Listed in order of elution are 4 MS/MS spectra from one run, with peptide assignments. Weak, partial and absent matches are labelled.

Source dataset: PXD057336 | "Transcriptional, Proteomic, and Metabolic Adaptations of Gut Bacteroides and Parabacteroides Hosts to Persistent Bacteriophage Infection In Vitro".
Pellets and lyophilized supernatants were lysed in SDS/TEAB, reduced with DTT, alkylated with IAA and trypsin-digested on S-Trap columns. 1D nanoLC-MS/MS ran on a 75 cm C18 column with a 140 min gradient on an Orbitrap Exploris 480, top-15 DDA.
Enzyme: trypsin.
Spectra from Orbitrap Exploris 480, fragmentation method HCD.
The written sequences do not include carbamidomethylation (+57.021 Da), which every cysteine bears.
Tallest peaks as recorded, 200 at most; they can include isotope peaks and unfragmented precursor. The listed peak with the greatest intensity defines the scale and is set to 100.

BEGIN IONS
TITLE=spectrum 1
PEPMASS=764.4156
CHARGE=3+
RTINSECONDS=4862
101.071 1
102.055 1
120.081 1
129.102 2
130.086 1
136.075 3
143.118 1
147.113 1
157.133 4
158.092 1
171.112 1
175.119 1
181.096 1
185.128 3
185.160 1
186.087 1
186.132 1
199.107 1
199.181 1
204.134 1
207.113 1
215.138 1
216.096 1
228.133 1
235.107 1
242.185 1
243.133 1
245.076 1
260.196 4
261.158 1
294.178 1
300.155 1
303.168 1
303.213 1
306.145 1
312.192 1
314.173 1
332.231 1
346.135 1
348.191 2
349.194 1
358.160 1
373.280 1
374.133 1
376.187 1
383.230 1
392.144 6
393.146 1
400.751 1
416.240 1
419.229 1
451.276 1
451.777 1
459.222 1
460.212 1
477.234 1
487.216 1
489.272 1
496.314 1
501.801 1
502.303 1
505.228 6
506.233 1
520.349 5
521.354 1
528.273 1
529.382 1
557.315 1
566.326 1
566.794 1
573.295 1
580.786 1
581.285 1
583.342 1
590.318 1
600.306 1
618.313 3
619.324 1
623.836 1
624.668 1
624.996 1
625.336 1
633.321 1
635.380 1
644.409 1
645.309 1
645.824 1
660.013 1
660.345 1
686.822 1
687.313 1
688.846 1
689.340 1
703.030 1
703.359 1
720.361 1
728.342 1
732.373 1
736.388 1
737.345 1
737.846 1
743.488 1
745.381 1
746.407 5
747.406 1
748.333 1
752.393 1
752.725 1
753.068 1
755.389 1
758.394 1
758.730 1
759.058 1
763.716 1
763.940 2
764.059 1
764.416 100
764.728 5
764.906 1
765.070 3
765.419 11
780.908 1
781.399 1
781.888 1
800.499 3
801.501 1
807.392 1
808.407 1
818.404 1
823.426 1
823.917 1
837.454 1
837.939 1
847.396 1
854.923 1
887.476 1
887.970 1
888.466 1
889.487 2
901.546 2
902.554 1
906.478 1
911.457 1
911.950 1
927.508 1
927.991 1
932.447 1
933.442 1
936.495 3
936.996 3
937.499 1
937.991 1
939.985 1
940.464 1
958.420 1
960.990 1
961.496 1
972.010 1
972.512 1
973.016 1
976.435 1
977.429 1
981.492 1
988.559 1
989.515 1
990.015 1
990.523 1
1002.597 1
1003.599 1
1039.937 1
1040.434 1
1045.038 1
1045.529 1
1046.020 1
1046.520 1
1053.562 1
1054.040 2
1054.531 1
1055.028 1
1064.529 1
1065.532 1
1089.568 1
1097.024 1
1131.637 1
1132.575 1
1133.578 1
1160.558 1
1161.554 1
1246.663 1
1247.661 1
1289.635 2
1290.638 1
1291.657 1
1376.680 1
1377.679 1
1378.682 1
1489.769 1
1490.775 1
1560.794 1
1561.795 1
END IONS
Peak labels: 147.113: y_1 +K, 204.134: y_2 +G, 332.231: y_3 +K, 720.361: y_6 +SWD, 807.392: y_7 +S, 906.478: y_8 +V, 1064.529: y_10 +GT, 1289.635: y_12 +PQ, 1376.680: y_13 +S, 688.846: y_13 2+, 1489.769: y_14 +L, 745.381: y_14 2+, 1560.794: y_15 +A, 780.908: y_15 2+, 837.454: y_16 2+ +L, 887.970: y_17 2+ +T, 936.495: y_18 2+ +P, 972.010: y_19 2+ +A, 1053.562: y_20 2+ +Y, 185.128: b_2 +LA, 348.191: b_3 +Y, 419.229: b_4 +A, 129.102: y_1-H2O, 130.086: y_1-NH3, 989.515: y_9-H2O, 736.388: y_14-H2O 2+, 927.508: y_18-H2O 2+, 927.991: y_18-NH3 2+, 1045.038: y_20-NH3 2+, 157.133: a_2, 758.394: prec-NH3 3+, 306.145: int AYA, 312.192: int PTL, 383.230: int APTL, 496.314: int PTLAL, 583.342: int PTLALS, 101.071: imm. Q, 136.075: imm. Y, 186.132: b_2 iso1, 349.194: b_3 iso1, 758.730: prec-NH3 3+ iso1, 759.058: prec-NH3 3+ iso2, 888.466: y_17 2+ iso1, 936.996: y_18 2+ iso1, 937.499: y_18 2+ iso2, 972.512: y_19 2+ iso1, 973.016: y_19 2+ iso2, 990.523: y_9-H2O iso1, 1065.532: y_10 iso1, 1290.638: y_12 iso1, 1377.679: y_13 iso1, 1378.682: y_13 iso2, 1490.775: y_14 iso1, 1561.795: y_15 iso1
Peptide: LAYAPTLALSPQGTVSSWDKGK selected as M+1
Probability correct: 90%
Next best: none
Theoretical neutral mass: 2289.2005 Da

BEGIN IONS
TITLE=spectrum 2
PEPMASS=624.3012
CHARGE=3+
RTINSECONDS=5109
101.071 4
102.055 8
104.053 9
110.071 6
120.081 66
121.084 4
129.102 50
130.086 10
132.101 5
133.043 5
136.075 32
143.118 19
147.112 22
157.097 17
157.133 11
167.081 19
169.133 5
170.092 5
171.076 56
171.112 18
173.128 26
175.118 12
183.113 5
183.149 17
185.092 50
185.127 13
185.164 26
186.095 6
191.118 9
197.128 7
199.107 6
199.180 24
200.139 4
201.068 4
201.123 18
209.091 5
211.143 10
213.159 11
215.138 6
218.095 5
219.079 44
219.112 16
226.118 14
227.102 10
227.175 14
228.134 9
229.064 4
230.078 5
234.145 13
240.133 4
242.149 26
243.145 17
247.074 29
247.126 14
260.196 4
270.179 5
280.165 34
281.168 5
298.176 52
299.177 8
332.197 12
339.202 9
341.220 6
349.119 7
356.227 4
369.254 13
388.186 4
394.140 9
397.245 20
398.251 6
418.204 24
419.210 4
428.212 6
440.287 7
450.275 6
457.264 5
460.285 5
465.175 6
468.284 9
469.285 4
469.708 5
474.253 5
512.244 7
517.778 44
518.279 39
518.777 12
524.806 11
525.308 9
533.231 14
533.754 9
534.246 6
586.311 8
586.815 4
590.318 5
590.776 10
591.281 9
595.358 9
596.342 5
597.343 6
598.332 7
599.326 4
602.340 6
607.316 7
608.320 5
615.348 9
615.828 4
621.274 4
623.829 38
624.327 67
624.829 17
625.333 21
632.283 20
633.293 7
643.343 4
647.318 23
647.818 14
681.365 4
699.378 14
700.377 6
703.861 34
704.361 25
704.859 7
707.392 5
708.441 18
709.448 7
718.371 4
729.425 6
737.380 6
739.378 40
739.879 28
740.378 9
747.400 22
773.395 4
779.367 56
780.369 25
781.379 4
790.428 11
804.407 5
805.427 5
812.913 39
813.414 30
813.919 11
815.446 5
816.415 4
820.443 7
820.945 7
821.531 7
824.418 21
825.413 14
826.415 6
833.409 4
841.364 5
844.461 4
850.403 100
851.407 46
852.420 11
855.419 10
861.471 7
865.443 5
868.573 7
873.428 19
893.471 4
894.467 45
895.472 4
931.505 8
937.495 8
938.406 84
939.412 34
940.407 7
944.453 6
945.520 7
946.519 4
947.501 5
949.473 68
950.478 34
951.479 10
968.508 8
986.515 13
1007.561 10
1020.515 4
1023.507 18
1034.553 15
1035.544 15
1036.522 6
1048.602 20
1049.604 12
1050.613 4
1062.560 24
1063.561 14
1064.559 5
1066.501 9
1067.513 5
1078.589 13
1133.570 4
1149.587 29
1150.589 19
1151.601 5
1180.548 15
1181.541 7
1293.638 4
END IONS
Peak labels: 147.112: y_1 +K, 234.145: y_2 +S, 621.274: y_5 +EEE, 938.406: y_8 +PGY, 469.708: y_8 2+, 1066.501: y_9 +K, 533.754: y_9 2+, 1180.548: y_10 +N, 590.776: y_10 2+, 1293.638: y_11 +L, 647.318: y_11 2+, 703.861: y_12 2+ +L, 739.378: y_13 2+ +A, 812.913: y_14 2+ +F, 247.074: b_2 +N(+0.98)M, 394.140: b_3 +F, 465.175: b_4 +A, 129.102: y_1-H2O, 130.086: y_1-NH3, 229.064: b_2-H2O, 219.079: a_2, 332.197: int FAL, 341.220: int LLN, 356.227: int LNK, 102.055: imm. E, 104.053: imm. M, 120.081: imm. F, 136.075: imm. Y, 121.084: imm. F iso1, 591.281: y_10 2+ iso1, 647.818: y_11 2+ iso1, 704.361: y_12 2+ iso1, 704.859: y_12 2+ iso2, 739.879: y_13 2+ iso1, 740.378: y_13 2+ iso2, 813.414: y_14 2+ iso1, 813.919: y_14 2+ iso2, 939.412: y_8 iso1, 940.407: y_8 iso2, 1067.513: y_9 iso1, 1181.541: y_10 iso1
Peptide: N(+0.98)MFALLNKPGYEEESK
Probability correct: 99%
Next best: none
Theoretical neutral mass: 1869.8819 Da

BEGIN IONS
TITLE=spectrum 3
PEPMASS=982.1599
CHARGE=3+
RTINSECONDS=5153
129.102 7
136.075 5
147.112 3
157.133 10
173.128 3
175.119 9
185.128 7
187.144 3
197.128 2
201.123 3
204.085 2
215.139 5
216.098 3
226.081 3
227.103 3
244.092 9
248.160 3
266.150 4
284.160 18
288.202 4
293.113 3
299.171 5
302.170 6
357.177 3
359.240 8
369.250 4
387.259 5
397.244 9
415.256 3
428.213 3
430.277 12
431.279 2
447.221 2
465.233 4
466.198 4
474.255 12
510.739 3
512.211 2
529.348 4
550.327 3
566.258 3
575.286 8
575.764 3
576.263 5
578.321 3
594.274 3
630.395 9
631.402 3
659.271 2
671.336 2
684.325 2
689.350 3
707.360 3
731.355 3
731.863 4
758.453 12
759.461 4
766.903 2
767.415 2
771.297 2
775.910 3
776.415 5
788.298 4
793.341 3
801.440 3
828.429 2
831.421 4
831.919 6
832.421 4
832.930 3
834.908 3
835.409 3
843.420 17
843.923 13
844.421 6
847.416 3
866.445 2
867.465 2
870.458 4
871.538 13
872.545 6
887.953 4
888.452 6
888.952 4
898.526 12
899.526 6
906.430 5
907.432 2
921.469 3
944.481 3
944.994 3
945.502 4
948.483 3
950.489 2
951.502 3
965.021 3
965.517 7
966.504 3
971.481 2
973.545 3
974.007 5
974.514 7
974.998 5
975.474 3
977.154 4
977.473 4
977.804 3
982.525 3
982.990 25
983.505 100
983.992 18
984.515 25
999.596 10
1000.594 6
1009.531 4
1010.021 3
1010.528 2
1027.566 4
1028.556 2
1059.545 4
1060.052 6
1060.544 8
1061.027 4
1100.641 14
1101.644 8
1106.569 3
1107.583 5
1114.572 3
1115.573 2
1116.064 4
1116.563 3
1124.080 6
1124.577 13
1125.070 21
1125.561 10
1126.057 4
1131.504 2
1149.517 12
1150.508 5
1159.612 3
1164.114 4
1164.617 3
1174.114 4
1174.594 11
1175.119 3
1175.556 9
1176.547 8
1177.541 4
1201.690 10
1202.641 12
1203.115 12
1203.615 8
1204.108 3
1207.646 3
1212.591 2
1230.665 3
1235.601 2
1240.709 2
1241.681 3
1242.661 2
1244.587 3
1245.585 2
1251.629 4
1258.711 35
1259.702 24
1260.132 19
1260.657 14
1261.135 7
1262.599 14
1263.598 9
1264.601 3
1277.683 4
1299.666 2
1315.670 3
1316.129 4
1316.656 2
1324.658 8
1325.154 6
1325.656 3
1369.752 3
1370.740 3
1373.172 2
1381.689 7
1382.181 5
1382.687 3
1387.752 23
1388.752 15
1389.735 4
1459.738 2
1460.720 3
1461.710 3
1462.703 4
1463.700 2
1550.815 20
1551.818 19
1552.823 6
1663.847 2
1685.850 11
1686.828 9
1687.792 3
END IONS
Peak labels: 175.119: y_1 +R, 1175.556: y_10, 1461.710: y_13 +GTK, 731.355: y_13 2+, 831.421: y_15 2+ +SI, 887.953: y_16 2+ +I, 944.481: y_17 2+ +I, 1059.545: y_19 2+ +TE, 1124.080: y_20 2+ +E, 185.128: b_2 +AL, 299.171: b_3 +N, 428.213: b_4 +E, 974.514: b_19-H2O 2+, 974.998: b_19-NH3 2+, 157.133: a_2, 731.863: y_13 2+ iso1, 831.919: y_15 2+ iso1, 832.421: y_15 2+ iso2, 832.930: y_15 2+ iso3, 888.452: y_16 2+ iso1, 888.952: y_16 2+ iso2, 1060.052: y_19 2+ iso1, 1060.544: y_19 2+ iso2, 1124.577: y_20 2+ iso1, 1125.070: y_20 2+ iso2, 1462.703: y_13 iso1, 1463.700: y_13 iso2
Peptide: ALNENGVETEIISIGTKPVQGCIACN(+0.98)R
Probability correct: 40%
Next best: ALNENGVETEIISIGTKPVQ(+0.98)GCIACNR (5%)
Same sequence; the site is what is uncertain.

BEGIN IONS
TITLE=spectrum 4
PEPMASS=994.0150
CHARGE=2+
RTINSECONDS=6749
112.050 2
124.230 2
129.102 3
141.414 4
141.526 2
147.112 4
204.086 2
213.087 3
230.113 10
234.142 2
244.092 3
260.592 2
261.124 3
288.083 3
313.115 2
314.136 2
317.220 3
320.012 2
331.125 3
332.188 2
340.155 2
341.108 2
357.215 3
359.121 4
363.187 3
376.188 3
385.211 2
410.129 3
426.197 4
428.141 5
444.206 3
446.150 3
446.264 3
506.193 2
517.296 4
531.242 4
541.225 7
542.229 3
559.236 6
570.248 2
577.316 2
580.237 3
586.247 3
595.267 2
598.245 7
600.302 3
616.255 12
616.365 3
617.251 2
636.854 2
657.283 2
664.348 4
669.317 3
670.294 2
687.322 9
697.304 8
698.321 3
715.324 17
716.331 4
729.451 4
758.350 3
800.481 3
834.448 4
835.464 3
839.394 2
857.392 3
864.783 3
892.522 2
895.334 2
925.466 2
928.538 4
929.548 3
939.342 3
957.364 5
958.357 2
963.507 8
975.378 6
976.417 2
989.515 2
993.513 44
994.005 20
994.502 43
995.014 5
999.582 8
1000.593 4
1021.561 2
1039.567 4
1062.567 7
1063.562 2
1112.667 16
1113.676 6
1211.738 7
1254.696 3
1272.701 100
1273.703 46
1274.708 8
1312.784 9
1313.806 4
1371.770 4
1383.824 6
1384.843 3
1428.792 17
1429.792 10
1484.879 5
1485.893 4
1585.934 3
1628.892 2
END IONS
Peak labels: 147.112: y_1 +K, 234.142: y_2 +S, 1062.567: y_10, 1272.701: y_12 +PI, 636.854: y_12 2+, 1371.770: y_13 +V, 1428.792: y_14 +G, 1628.892: y_16 +SL, 288.083: b_3 +DDG, 359.121: b_4 +A, 446.150: b_5 +S, 559.236: b_6 +L, 616.255: b_7 +G, 715.324: b_8 +V, 925.466: b_10 +PI, 129.102: y_1-H2O, 1254.696: y_12-H2O, 341.108: b_4-H2O, 428.141: b_5-H2O, 541.225: b_6-H2O, 598.245: b_7-H2O, 331.125: a_4, 531.242: a_6, 244.092: int DGA, 357.215: int SLGV, 542.229: b_6-H2O iso1, 716.331: b_8 iso1, 1063.562: y_10 iso1, 1273.703: y_12 iso1, 1274.708: y_12 iso2, 1429.792: y_14 iso1
Peptide: DDGASLGVPIIEGLSTIDSK
Probability correct: 90%
Next best: none
Theoretical neutral mass: 1986.0157 Da